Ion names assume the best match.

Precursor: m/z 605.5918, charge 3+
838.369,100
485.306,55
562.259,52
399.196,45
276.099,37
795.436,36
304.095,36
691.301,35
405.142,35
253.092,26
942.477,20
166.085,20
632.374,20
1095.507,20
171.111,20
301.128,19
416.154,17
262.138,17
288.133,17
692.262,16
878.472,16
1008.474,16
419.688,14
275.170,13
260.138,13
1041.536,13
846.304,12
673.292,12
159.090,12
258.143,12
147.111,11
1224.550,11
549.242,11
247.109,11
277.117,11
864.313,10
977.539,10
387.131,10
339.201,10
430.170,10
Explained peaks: y1 147.111; immonium W 159.090; internal GI 171.111; internal HD 253.092; internal SGI 258.143; internal TW-28 260.138; y2 262.138; a2 276.099; internal FE 277.117; internal TW 288.133; internal YH 301.128; b2 304.095; b3-18 387.131; y3 399.196; b3 405.142; internal YHD 416.154; y6^2 419.688; internal EYH 430.170; y4 562.259; y5-18 673.292; y5 691.301; y6 838.369; b7-18 846.304; b7 864.313; y8 1008.474; y9 1095.507; y10 1224.550
Best candidate: [+43.0058]-METWESGIFEYHDK - 85%
Modified residues: carbamylation on the N-terminus; Chemical formula: C81H111N19O27S; Theoretical neutral mass: 1813.7618 Da; Intensity explained: 71%; Residues the ladder does not order: M1-E2

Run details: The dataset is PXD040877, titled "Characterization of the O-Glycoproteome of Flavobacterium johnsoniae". The sample originates from Flavobacterium johnsoniae UW101. Sample conditions: strain: UW101; material: soluble fraction; extract: SDS-PAGE gel bands, trypsin digest. Protein cleavage by trypsin. Tandem mass spectra were obtained on Orbitrap Fusion Lumos.